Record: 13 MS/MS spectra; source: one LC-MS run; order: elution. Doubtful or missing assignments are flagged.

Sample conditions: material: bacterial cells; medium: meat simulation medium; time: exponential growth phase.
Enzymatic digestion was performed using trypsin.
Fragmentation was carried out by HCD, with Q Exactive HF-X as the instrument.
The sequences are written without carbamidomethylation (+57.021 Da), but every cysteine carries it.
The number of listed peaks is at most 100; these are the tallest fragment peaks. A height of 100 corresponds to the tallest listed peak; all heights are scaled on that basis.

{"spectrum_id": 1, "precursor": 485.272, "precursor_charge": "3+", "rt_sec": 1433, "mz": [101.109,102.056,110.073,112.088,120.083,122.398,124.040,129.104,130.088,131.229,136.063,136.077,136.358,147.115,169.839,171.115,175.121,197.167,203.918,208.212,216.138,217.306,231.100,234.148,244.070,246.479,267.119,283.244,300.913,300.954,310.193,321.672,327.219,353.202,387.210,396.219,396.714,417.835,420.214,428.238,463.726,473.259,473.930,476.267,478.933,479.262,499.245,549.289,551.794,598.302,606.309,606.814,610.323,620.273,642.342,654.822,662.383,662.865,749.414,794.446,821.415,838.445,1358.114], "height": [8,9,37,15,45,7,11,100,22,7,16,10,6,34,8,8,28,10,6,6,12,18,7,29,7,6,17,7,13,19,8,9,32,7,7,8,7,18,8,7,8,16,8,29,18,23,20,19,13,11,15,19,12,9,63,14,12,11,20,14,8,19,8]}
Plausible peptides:
#1 KINPNHSVETVSK isolated at M+1 | 0.99
Theoretical neutral mass: 1451.7732 Da
Intensity explained: 42%
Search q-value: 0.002
Organism: Carnobacterium maltaromaticum
Residues whose order the peaks leave open: P4-H6, V8-V11
Ions assigned:
  101.109 a(1)
  102.056 Imm-E
  110.073 Imm-H
  129.104 y(1)-H2O
  130.088 y(1)-NH3
  147.115 y(1)
  216.138 y(2)-H2O
  234.148 y(2)
  387.210 b(7)-H2O²⁺
  396.219 b(7)²⁺
  478.933 p-H2O³⁺
  479.262 p-NH3³⁺
  549.289 y(10)²⁺
  551.794 b(10)-H2O²⁺
  606.309 y(11)²⁺
  606.814 y(11)²⁺ iso1
  610.323 b(11)²⁺
  662.383 y(6)
  662.865 y(12)²⁺
  749.414 y(7)

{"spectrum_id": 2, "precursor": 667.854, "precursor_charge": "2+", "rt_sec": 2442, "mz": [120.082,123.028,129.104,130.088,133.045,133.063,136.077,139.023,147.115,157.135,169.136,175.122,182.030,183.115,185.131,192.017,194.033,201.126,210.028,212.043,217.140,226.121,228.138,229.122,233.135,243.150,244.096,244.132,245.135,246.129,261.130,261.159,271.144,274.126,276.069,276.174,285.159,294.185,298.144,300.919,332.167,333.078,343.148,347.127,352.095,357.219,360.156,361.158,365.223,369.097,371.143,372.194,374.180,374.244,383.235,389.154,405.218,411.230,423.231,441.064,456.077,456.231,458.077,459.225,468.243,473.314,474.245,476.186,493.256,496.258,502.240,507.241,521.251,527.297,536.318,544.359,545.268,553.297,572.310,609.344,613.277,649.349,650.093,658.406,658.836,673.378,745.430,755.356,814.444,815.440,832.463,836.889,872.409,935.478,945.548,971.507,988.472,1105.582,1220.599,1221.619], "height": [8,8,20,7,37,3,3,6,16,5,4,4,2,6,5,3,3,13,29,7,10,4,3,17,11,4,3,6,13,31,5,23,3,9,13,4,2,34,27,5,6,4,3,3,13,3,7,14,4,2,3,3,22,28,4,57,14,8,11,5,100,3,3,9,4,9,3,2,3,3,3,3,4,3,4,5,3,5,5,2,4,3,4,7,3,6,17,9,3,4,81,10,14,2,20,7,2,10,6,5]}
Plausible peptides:
#1 LDCISSNAVLNK isolated at M+1 | 0.99
Theoretical neutral mass: 1332.6708 Da
Intensity explained: 42%
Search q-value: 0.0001
Organism: Carnobacterium maltaromaticum
Residues whose order the peaks leave open: S6-A8
Ions assigned:
  129.104 y(1)-H2O
  130.088 y(1)-NH3
  133.045 Imm-C(cam)
  147.115 y(1)
  201.126 a(2)
  229.122 b(2)
  243.150 y(2)-H2O
  244.132 y(2)-NH3
  261.159 y(2)
  285.159 NAV internal
  357.219 y(3)-NH3
  360.156 SSNA internal
  361.158 a(3)
  371.143 b(3)-H2O
  372.194 SNAV internal
  374.244 y(3)
  389.154 b(3)
  473.314 y(4)
  474.245 a(4)
  476.186 DCIS internal
  502.240 b(4)
  553.297 y(10)²⁺
  658.836 p-NH3²⁺
  745.430 y(7)
  814.444 y(8)-H2O
  815.440 y(8)-NH3
  832.463 y(8)
  945.548 y(9)
  1105.582 y(10)
  1220.599 y(11)

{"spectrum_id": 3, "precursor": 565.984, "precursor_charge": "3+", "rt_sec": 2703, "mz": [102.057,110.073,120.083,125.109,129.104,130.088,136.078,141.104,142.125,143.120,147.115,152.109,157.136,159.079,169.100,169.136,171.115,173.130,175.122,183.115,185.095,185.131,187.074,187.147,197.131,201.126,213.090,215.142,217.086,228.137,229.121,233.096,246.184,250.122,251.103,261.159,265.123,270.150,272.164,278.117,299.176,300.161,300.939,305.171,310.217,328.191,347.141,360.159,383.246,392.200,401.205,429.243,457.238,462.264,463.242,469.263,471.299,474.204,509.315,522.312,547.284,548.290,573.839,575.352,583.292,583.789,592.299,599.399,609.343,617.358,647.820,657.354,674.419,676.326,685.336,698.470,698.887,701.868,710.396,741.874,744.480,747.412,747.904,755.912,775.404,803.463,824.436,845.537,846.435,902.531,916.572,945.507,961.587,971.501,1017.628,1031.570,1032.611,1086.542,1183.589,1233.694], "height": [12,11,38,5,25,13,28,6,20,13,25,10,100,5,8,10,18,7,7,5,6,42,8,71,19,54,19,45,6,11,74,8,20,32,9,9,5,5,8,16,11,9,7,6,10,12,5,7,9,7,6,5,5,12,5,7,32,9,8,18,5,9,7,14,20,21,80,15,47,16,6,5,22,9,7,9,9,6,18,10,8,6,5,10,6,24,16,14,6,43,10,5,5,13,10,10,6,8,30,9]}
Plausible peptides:
#1 ALNYSETAFVKPLNK isolated at M+1 | 0.99
Theoretical neutral mass: 1693.9039 Da
Intensity explained: 28%
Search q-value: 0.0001
Organism: Carnobacterium maltaromaticum
Residues whose order the peaks leave open: A1-L2, P12-L13
Ions assigned:
  102.057 Imm-E
  120.083 Imm-F
  129.104 y(1)-H2O
  130.088 y(1)-NH3
  136.078 Imm-Y
  147.115 y(1)
  157.136 a(2)
  185.131 b(2)
  261.159 y(2)
  299.176 b(3)
  471.299 y(4)
  509.315 y(9)²⁺
  573.839 y(10)²⁺
  599.399 y(5)
  617.358 y(11)²⁺
  698.470 y(6)
  698.887 y(12)²⁺
  755.912 y(13)²⁺
  845.537 y(7)
  916.572 y(8)
  1017.628 y(9)
  1233.694 y(11)

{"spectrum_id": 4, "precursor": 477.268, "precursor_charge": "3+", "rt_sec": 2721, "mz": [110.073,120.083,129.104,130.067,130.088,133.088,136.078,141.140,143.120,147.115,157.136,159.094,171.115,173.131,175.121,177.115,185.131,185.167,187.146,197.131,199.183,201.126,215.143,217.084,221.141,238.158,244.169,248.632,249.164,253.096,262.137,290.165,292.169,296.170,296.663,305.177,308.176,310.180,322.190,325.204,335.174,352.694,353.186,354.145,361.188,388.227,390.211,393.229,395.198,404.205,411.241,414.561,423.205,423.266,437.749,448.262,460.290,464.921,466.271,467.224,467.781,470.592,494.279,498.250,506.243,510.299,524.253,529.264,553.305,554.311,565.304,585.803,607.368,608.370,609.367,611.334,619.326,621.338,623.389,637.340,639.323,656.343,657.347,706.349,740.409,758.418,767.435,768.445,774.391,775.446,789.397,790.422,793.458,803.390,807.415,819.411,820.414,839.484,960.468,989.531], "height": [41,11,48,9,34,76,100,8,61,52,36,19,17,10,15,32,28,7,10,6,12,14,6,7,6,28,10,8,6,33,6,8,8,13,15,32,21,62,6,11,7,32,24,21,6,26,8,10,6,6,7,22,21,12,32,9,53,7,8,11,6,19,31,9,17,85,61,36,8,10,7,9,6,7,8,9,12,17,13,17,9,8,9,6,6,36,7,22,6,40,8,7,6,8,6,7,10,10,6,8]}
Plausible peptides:
#1 AVHDTLST[Dehydrated]ISLYK | 0.50
#2 AVHDTLS[Dehydrated]TISLYK | 0.40
Localization is not certain.
Organism: Carnobacterium maltaromaticum
Ions assigned for the leading candidate:
  110.073 Imm-H
  129.104 y(1)-H2O
  130.088 y(1)-NH3
  136.078 Imm-Y
  143.120 a(2)
  147.115 y(1)
  171.115 b(2)
  173.131 LS-CO internal
  187.146 TL-CO internal
  197.131 T[Dehydrated]I internal
  201.126 LS internal
  215.143 TL internal
  217.084 DT internal
  253.096 HD internal
  290.165 b(3)-H2O
  292.169 y(2)-H2O
  308.176 b(3)
  310.180 y(2)
  354.145 HDT internal
  388.227 y(7)-H2O²⁺
  404.205 b(8)²⁺
  423.205 b(4)
  423.266 y(3)
  506.243 b(5)-H2O
  510.299 y(4)
  524.253 b(5)
  553.305 y(10)-NH3²⁺
  619.326 b(6)-H2O
  621.338 y(11)-H2O²⁺
  623.389 y(5)
  637.340 b(6)
  775.446 y(7)-H2O
  789.397 b(8)-H2O
  793.458 y(7)
  807.415 b(8)

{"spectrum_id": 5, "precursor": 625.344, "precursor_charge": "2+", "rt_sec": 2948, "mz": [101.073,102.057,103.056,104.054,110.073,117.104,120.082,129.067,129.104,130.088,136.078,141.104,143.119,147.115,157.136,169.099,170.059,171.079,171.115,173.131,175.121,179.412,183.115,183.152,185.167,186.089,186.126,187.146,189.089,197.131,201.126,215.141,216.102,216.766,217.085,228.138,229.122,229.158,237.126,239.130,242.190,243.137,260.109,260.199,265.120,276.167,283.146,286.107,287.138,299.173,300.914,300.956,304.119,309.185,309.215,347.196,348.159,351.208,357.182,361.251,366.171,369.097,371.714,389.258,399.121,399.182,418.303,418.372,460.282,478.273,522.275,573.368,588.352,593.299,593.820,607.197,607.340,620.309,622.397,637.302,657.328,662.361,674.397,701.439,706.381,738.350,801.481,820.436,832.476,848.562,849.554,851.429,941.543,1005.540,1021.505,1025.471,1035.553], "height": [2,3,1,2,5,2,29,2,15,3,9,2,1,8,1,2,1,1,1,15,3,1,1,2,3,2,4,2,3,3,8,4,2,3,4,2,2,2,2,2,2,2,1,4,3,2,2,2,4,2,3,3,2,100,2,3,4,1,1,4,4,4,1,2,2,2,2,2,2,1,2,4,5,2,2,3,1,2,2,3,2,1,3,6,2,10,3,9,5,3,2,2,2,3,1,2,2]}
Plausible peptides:
#1 TDSLMLAQTIR isolated at M+1 | 0.85
#2 something else | 0.15
Theoretical neutral mass: 1247.6544 Da
Intensity explained: 9%
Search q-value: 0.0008
Organism: Carnobacterium maltaromaticum
Residues whose order the peaks leave open: T1-D2, A7-Q8, T9-I10
Ions assigned:
  101.073 Imm-Q
  104.054 Imm-M
  175.121 y(1)
  189.089 a(2)
  217.085 b(2)
  286.107 b(3)-H2O
  304.119 b(3)
  389.258 y(3)
  588.352 y(5)
  701.439 y(6)
  832.476 y(7)

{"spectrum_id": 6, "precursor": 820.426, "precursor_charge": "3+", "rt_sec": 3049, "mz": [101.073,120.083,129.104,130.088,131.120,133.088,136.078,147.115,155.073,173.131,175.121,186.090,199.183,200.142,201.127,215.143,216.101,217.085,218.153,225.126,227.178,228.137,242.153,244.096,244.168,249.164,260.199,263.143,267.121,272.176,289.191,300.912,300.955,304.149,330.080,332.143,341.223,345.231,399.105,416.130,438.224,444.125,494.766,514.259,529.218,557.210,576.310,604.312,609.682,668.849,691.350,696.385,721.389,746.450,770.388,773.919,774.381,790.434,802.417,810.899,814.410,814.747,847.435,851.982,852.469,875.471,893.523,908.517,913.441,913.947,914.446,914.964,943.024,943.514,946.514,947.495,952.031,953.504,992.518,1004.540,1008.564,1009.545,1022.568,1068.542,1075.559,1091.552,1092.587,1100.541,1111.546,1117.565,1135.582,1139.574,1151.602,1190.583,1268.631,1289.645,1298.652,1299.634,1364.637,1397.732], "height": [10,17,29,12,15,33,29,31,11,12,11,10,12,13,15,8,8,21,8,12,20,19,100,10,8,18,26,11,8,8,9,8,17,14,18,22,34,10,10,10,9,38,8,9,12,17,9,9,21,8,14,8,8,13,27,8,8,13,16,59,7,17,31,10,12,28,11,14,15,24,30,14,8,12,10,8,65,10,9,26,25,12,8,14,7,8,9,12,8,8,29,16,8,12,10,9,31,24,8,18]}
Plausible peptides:
#1 CDAN[Ammonia-loss]ISLRPIGQEEFGTKAELK | 0.55
#2 something else | 0.45
Ions assigned:
  101.073 Imm-Q
  120.083 Imm-F
  129.104 y(1)-H2O
  130.088 y(1)-NH3
  147.115 y(1)
  260.199 y(2)
  416.130 a(4)
  444.125 b(4)
  529.218 a(5)
  557.210 b(5)
  576.310 y(10)²⁺
  668.849 y(12)²⁺
  746.450 y(7)
  773.919 y(14)²⁺
  814.410 p-H2O³⁺
  814.747 p-NH3³⁺
  851.982 y(15)²⁺
  893.523 y(8)
  908.517 y(16)²⁺
  913.441 b(8)
  943.024 y(17)-H2O²⁺
  943.514 y(17)-NH3²⁺
  952.031 y(17)²⁺
  1008.564 y(18)²⁺
  1022.568 y(9)
  1100.541 b(20)²⁺
  1151.602 y(10)

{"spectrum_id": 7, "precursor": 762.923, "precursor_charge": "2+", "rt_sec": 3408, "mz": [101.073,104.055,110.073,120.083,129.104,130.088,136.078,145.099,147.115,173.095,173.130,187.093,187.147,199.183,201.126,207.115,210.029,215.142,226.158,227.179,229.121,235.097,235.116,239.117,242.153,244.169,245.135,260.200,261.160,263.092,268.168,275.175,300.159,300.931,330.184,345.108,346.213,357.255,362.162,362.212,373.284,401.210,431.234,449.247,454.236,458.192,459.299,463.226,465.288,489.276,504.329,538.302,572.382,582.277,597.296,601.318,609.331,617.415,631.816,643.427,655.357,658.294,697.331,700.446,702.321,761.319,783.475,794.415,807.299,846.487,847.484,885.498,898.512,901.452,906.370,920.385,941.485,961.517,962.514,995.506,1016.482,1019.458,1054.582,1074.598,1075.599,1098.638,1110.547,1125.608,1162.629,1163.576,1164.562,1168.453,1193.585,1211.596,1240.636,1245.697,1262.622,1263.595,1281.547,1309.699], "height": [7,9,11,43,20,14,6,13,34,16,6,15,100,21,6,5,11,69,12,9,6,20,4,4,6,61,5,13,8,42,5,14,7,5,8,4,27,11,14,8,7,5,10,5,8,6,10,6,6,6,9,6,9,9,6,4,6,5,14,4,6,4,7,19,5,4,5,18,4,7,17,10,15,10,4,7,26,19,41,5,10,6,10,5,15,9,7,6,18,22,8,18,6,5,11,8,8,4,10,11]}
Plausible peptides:
#1 TIFSLDM[Oxidation]GALIAGAK isolated at M+1 | 0.99
Theoretical neutral mass: 1522.8065 Da
Intensity explained: 44%
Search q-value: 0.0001
Residues whose order the peaks leave open: T1-I2, G13-A14
Ions assigned:
  104.055 Imm-M
  120.083 Imm-F
  129.104 y(1)-H2O
  130.088 y(1)-NH3
  147.115 y(1)
  187.147 a(2)
  201.126 y(2)-NH3
  215.142 b(2)
  242.153 GAL internal
  275.175 y(3)
  346.213 y(4)
  362.212 b(3)
  431.234 b(4)-H2O
  449.247 b(4)
  459.299 y(5)
  463.226 FSLD internal
  538.302 y(11)²⁺
  572.382 y(6)
  643.427 y(7)
  655.357 y(13)²⁺
  700.446 y(8)
  847.484 y(9)
  898.512 y(10)-CH4SO
  962.514 y(10)
  1075.599 y(11)
  1098.638 y(12)-CH4SO
  1162.629 y(12)
  1245.697 y(13)-CH4SO
  1309.699 y(13)

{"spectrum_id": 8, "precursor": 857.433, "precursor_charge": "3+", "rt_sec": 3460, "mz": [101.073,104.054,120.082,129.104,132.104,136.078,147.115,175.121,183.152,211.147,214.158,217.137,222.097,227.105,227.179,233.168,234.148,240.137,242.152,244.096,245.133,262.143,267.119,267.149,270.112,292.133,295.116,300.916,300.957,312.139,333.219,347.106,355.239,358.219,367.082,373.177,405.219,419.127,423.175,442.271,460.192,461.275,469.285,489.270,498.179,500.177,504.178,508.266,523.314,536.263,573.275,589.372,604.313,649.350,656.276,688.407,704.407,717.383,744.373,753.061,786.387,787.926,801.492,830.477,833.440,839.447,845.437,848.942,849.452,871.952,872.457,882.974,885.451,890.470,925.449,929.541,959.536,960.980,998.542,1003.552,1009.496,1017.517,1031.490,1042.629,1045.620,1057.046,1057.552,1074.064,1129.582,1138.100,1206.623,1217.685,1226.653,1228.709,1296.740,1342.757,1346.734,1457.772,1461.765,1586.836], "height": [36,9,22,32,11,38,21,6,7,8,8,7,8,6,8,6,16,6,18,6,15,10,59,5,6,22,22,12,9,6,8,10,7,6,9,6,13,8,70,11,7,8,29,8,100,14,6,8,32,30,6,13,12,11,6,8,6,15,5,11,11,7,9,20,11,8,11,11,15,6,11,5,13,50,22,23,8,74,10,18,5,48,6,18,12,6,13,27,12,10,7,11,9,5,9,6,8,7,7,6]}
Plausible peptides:
#1 MYQLIACDLDETLIGEDKQVSK isolated at M+1 | 0.99
Theoretical neutral mass: 2568.2451 Da
Intensity explained: 54%
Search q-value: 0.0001
Organism: Carnobacterium maltaromaticum
Residues whose order the peaks leave open: M1-Y2, T12-L13
Ions assigned:
  101.073 Imm-Q
  104.054 Imm-M
  129.104 y(1)-H2O
  136.078 Imm-Y
  147.115 y(1)
  214.158 QL-CO internal
  227.179 LI internal
  234.148 y(2)
  242.152 QL internal
  267.119 a(2)
  292.133 YQ internal
  295.116 b(2)
  333.219 y(3)
  347.106 ACD internal
  355.239 QLI internal
  373.177 EDK internal
  405.219 YQL internal
  423.175 b(3)
  460.192 IACD internal
  461.275 y(4)
  508.266 a(4)
  536.263 b(4)
  589.372 y(5)
  649.350 b(5)
  704.407 y(6)
  787.926 y(14)²⁺
  833.440 y(7)
  845.437 y(15)²⁺
  872.457 y(8)-H2O
  890.470 y(8)
  925.449 y(16)²⁺
  960.980 y(17)²⁺
  1003.552 y(9)
  1017.517 y(18)²⁺
  1074.064 y(19)²⁺
  1129.582 y(20)-NH3²⁺
  1138.100 y(20)²⁺
  1217.685 y(11)
  1346.734 y(12)
  1461.765 y(13)

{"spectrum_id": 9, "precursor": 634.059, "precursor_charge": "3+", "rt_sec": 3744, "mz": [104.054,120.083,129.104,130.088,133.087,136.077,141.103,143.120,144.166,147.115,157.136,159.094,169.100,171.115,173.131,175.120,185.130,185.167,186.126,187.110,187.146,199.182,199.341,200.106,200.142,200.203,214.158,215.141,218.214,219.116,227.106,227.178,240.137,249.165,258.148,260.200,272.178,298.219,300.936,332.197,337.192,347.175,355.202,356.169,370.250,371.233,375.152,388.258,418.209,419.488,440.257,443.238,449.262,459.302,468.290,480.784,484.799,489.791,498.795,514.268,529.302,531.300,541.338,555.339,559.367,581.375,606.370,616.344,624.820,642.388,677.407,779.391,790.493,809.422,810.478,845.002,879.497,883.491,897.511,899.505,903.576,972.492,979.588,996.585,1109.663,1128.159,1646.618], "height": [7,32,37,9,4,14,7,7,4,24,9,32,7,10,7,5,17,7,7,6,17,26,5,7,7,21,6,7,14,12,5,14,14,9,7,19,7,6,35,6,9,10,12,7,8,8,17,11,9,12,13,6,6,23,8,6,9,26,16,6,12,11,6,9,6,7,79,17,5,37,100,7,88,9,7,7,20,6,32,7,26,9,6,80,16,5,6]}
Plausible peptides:
#1 IGTEKIPASVILAFAQLK isolated at M+1 | 0.99
Theoretical neutral mass: 1898.1241 Da
Intensity explained: 69%
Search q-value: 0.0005
Organism: Carnobacterium maltaromaticum
Residues whose order the peaks leave open: I1-G2, T3-K5, P7-A8
Ions assigned:
  120.083 Imm-F
  129.104 y(1)-H2O
  130.088 y(1)-NH3
  141.103 PA-CO internal
  143.120 a(2)
  147.115 y(1)
  157.136 LA-CO internal
  169.100 PA internal
  171.115 b(2)
  185.130 LA internal
  187.110 SV internal
  199.182 IL-CO internal
  200.106 AQ internal
  219.116 AF internal
  227.178 IL internal
  240.137 EK-H2O internal
  258.148 EK internal
  260.200 y(2)
  298.219 ILA internal
  347.175 FAQ internal
  355.202 PASV internal
  370.250 y(3)-H2O
  371.233 y(3)-NH3
  388.258 y(3)
  440.257 b(9)-H2O²⁺
  449.262 b(9)²⁺
  459.302 y(4)
  468.290 EKIP internal
  489.791 b(10)-H2O²⁺
  498.795 b(10)²⁺
  529.302 b(5)
  555.339 b(11)²⁺
  581.375 PASVIL internal
  606.370 y(5)
  642.388 b(6)
  677.407 y(6)
  790.493 y(7)
  810.478 b(8)
  879.497 b(9)-H2O
  897.511 b(9)
  903.576 y(8)
  996.585 b(10)
  1109.663 b(11)

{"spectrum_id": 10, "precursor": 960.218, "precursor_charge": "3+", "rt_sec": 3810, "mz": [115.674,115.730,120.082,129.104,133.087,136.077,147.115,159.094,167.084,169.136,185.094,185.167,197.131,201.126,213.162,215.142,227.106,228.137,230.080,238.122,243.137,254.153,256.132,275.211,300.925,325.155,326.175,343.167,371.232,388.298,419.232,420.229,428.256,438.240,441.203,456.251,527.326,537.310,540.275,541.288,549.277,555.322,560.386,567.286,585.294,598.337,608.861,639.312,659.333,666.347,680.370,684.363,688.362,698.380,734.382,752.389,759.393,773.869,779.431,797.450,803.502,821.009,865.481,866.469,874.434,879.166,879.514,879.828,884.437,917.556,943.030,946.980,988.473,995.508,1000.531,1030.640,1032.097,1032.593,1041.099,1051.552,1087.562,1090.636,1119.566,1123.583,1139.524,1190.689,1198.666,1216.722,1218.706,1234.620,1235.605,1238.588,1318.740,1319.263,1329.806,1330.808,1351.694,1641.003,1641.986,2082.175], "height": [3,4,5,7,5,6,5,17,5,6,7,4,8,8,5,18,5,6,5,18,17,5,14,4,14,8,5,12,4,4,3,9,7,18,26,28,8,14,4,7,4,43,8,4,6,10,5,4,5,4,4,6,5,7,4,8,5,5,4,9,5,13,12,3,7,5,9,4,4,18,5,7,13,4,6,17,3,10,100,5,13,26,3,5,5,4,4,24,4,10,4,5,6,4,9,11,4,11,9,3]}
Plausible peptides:
#1 IEPSASLVPVEDPTLLWINSGVATLKK isolated at M+1 | 0.99
Theoretical neutral mass: 2876.5899 Da
Intensity explained: 58%
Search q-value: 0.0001
Organism: Carnobacterium maltaromaticum
Residues whose order the peaks leave open: I1-E2, P3-A5, P9-V10, E11-D12, P13-L15, S20-V22, A23-T24
Ions assigned:
  129.104 y(1)-H2O
  147.115 y(1)
  159.094 Imm-W
  215.142 a(2)
  228.137 GVA internal
  238.122 PSA-H2O internal
  243.137 b(2)
  256.132 PSA internal
  275.211 y(2)
  326.175 PVE internal
  343.167 PSAS internal
  371.232 ASLV internal
  388.298 y(3)
  441.203 PVED internal
  456.251 PSASL internal
  555.322 PSASLV internal
  560.386 y(5)
  567.286 b(6)-H2O
  585.294 b(6)
  608.861 y(11)²⁺
  639.312 PVEDPT internal
  680.370 b(7)-H2O
  698.380 b(7)
  779.431 b(8)-H2O
  797.450 b(8)
  803.502 y(8)
  821.009 y(15)²⁺
  917.556 y(9)
  943.030 y(17)²⁺
  1030.640 y(10)
  1032.097 y(19)-H2O²⁺
  1032.593 y(19)-NH3²⁺
  1041.099 y(19)²⁺
  1090.636 y(20)²⁺
  1190.689 y(22)²⁺
  1216.722 y(11)
  1329.806 y(12)
  1330.808 y(12) iso1
  1641.003 y(15)

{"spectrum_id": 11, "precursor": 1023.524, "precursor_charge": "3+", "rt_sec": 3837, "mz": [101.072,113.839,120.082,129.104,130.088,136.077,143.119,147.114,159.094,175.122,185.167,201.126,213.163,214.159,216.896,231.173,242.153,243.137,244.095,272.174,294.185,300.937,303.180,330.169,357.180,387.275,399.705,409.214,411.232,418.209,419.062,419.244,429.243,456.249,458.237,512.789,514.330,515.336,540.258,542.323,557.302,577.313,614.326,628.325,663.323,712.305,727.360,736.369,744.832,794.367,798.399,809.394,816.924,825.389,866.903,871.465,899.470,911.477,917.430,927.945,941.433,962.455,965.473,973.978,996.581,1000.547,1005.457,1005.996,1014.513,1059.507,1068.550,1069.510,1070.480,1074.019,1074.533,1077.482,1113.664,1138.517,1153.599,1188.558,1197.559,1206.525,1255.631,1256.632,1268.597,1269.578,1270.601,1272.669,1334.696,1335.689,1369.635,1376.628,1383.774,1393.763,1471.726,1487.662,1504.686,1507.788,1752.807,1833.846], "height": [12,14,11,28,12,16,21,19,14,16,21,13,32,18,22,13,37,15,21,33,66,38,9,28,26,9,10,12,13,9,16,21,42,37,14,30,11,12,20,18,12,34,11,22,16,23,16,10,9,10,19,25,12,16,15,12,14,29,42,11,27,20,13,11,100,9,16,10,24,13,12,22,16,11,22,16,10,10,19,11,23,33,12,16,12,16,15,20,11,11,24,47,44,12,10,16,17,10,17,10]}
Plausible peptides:
#1 ETADRLNVENISEIITAQQFMDEFPR isolated at M+2 | 0.90
Theoretical neutral mass: 3065.4764 Da
Intensity explained: 18%
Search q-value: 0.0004
Organism: Carnobacterium maltaromaticum
Residues whose order the peaks leave open: E1-V8, E9-I11, S12-E13, M21-E23
Ions assigned:
  101.072 Imm-Q
  120.082 Imm-F
  175.122 y(1)
  272.174 y(2)
  419.244 y(3)
  628.325 b(11)²⁺
  663.323 b(12)-NH3²⁺
  727.360 b(13)-H2O²⁺
  736.369 b(13)²⁺
  794.367 y(6)
  798.399 y(13)²⁺
  899.470 b(8)
  941.433 y(7)
  1069.510 y(8)
  1197.559 y(9)
  1255.631 b(11)
  1256.632 b(11) iso1
  1268.597 y(10)
  1369.635 y(11)
  1471.726 b(13)

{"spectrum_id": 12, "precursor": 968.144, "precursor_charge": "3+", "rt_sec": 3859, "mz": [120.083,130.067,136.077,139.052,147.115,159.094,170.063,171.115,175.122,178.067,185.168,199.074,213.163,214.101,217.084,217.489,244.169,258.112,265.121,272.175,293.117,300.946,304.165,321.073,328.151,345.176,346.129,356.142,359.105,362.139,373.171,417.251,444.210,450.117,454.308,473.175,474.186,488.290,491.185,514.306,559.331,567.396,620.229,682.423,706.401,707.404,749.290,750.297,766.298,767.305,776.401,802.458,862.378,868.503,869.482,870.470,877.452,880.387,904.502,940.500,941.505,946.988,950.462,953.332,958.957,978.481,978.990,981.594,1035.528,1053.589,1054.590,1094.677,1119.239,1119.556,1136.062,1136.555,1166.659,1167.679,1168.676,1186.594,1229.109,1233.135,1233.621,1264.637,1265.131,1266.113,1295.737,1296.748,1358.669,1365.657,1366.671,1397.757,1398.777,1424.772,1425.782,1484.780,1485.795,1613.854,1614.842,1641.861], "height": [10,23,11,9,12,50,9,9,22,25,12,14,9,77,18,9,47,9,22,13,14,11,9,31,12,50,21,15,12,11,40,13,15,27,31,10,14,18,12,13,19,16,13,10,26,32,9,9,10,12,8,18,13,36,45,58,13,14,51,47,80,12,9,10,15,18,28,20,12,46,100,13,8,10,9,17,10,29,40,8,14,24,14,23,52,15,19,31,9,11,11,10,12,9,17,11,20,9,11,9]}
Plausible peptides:
#1 WWASVSDLPHLNEPIM[Oxidation]MTFDELPR isolated at M+2 | 0.45
#2 WWASVSDLPHLNEPIMM[Oxidation]TFDELPR isolated at M+2 | 0.45
#3 something else | 0.10
Localization is not certain.
Organism: Carnobacterium maltaromaticum
Ions assigned for the leading candidate:
  120.083 Imm-F
  159.094 Imm-W
  175.122 y(1)
  272.175 y(2)
  345.176 a(2)
  373.171 b(2)
  444.210 b(3)
  514.306 y(4)
  776.401 y(6)
  877.452 y(7)
  978.481 y(16)²⁺
  978.990 y(16)²⁺ iso1
  1136.062 y(19)²⁺
  1136.555 b(19)²⁺
  1229.109 y(21)²⁺
  1264.637 y(22)²⁺
  1265.131 y(22)²⁺ iso1
  1365.657 y(11)
  1366.671 y(11) iso1

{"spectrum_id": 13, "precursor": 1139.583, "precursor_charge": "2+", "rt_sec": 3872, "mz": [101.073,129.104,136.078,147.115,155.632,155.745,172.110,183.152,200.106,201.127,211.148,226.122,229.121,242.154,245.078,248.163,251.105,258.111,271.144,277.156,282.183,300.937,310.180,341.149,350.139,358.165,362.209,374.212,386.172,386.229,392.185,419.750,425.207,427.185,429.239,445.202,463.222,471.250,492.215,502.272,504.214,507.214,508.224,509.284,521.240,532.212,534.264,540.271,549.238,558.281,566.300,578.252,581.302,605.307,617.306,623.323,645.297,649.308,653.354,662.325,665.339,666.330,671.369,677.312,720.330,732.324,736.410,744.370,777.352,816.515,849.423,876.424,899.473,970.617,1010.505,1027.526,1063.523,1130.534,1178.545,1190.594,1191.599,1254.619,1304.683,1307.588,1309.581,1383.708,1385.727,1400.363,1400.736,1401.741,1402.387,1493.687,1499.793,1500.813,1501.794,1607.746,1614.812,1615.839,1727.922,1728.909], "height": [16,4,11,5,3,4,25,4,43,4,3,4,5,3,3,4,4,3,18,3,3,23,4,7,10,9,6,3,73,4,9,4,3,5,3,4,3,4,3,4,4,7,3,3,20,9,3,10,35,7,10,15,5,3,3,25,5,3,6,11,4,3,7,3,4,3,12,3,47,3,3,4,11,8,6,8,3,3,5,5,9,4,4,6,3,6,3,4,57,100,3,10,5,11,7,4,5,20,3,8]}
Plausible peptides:
#1 LSIDELIWEDYGVYGVDYK isolated at M+1 | 0.90
Theoretical neutral mass: 2276.0889 Da
Intensity explained: 11%
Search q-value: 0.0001
Organism: Carnobacterium maltaromaticum
Residues whose order the peaks leave open: L1-S2, I3-D4, Y11-V13, G15-V16
Ions assigned:
  129.104 y(1)-H2O
  136.078 Imm-Y
  147.115 y(1)
  201.127 b(2)
  310.180 y(2)
  425.207 y(3)
  429.239 b(4)
  540.271 b(5)-H2O
  558.281 b(5)
  581.302 y(5)
  645.297 y(11)-H2O²⁺
  653.354 b(6)-H2O
  671.369 b(6)
  744.370 y(6)
  1063.523 y(9)
  1130.534 p-NH3²⁺
  1178.545 y(10)
  1307.588 y(11)
  1493.687 y(12)